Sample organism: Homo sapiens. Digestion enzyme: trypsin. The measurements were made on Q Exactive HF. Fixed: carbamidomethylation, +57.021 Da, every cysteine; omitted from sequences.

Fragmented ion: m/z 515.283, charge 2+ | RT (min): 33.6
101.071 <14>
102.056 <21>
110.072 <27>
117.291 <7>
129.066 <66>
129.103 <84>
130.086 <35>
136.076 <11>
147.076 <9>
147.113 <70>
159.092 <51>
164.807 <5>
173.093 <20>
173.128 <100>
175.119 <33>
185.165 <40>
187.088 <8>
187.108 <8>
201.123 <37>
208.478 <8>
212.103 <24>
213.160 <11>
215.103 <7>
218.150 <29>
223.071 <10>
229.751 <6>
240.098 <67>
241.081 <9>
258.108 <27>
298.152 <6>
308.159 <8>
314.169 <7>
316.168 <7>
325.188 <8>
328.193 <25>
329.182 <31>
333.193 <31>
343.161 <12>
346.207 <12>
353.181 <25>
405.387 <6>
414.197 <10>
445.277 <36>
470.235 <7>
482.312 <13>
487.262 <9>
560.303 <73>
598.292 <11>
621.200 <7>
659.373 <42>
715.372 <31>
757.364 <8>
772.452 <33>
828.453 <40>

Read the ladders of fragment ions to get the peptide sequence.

Converting the precursor at m/z 515.283 (2+) to neutral mass gives 1028.551 Da.

From the C-terminus, the y series, with water plus one proton (19.018) as its origin:
y1 147.113: +128.095 = K
y2 218.150: +71.037 = A
y3 346.207: +128.057 = Q
y4 445.277: +99.070 = V
y5 560.303: +115.026 = D
y6 659.373: +99.070 = V
y7 772.452: +113.079 = L/I
Spacing between the final y ion and MH+: 257.11 = perhaps A + W, or E + Q (order unknown)

From these steps alone: {257.11}LVDVQAK. Each L may be isoleucine.

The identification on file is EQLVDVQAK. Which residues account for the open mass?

257.11: EQ, 257.101 by calculation
The whole peptide comes to 1028.550 Da, against 1028.551 measured.

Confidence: high, 99%
What each peak is: [(147.113, "y1 +K"), (218.150, "y2 +A"), (346.207, "y3 +Q"), (445.277, "y4 +V"), (560.303, "y5 +D"), (659.373, "y6 +V"), (772.452, "y7 +L"), (258.108, "b2 +EQ"), (129.103, "y1-H2O"), (130.086, "y1-NH3"), (201.123, "y2-NH3"), (329.182, "y3-NH3"), (240.098, "b2-H2O"), (241.081, "b2-NH3"), (353.181, "b3-H2O"), (102.056, "a1"), (185.165, "int LV-CO"), (187.108, "int VD-CO"), (213.160, "int LV"), (215.103, "int VD"), (314.169, "int VDV"), (343.161, "int DVQ"), (414.197, "int DVQA"), (101.071, "Q immonium")]